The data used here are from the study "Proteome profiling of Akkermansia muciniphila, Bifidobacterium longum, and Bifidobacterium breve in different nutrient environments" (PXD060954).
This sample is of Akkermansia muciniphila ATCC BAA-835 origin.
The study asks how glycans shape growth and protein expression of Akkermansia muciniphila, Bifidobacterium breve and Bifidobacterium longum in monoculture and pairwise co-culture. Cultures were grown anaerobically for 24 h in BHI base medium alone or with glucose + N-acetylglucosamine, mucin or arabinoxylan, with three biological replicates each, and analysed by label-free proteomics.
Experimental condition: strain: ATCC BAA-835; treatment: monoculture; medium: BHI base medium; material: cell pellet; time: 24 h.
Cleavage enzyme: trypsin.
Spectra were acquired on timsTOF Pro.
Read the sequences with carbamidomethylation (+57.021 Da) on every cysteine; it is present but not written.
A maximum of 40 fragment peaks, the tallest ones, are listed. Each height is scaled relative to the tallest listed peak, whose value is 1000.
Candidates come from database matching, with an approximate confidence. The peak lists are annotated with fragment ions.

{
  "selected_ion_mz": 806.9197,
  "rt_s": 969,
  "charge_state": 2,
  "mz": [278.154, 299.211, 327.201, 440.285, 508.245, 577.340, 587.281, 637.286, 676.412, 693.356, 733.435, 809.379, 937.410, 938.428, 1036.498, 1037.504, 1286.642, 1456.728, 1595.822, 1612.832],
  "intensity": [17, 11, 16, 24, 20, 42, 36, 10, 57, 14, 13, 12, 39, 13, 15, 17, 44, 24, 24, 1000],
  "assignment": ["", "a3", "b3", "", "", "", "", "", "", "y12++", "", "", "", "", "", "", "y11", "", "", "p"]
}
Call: NLVDSEIM(+15.99)IGHLQK (0.60) / something else (0.40)
Observed mass: 1611.825 Da